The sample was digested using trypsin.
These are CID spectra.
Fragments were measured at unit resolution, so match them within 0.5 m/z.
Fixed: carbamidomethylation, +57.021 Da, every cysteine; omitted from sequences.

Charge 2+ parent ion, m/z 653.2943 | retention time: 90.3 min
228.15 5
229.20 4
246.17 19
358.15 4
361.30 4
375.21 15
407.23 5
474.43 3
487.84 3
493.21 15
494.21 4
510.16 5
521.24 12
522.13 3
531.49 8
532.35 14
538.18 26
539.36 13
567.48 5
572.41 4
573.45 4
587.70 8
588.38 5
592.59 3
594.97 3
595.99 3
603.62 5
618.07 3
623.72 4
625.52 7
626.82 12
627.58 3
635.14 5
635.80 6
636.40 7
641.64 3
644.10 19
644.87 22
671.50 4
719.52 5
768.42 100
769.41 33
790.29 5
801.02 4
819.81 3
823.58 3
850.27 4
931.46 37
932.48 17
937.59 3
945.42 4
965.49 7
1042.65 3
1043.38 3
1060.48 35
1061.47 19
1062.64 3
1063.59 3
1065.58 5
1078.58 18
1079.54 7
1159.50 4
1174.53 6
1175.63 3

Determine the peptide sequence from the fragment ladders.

With a charge of 2+, the precursor at m/z 653.2943 amounts to 1304.574 Da as a neutral molecule.

y ladder from the C-terminus, baseline water + proton = 19.018:
y(n) 361.30: +342.28 = maybe R + W; order not shown
y(n) 768.42: +407.12 = a gap that this step does not resolve
y(n) 931.46: +163.04 = Y
y(n) 1060.48: +129.02 = E
y(n) 1174.53: +114.05 = N
Difference between MH+ and the last y ion: 131.05 = M

b ions read from the N-terminal end; the starting point is a proton (1.007):
b(n) 375.21: +374.20 = a gap that this step does not resolve
b(n) 538.18: +162.97 = Y
b(n) 635.14: +96.96 = P
b(n) 945.42: +310.28 = maybe F + Y, or M(+15.99) + Y; order not shown
b(n) 1159.50: +214.08 = maybe D + V, or L/I + T; order not shown
The gap from the last b ion to the whole peptide (MH+, less water) is 128.07, which corresponds to K/Q

The steps fix MNEYP[gap 310.28][gap 214.08](K/Q), where a mass stands for residues that they leave open.

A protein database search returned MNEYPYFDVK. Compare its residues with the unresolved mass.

Gap 310.28 -> YF (310.132)
Gap 214.08 -> DV (214.095)
The whole peptide comes to 1304.575 Da, against 1304.574 measured.

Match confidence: 99%
Peak identities: y2 or b2 246.17; b3-NH3 358.15; y3 361.30; b3 375.21; a4 510.16; b4-NH3 521.24; b4-NH3 isotope 522.13; b4 538.18; y9++ 587.70; b5 635.14; precursor-H2O++ 644.10; y6 768.42; y6 isotope 769.41; y7 931.46; y7 isotope 932.48; b7 945.42; y8 1060.48; y8 isotope 1061.47; b9 1159.50; y9 1174.53; y9 isotope 1175.63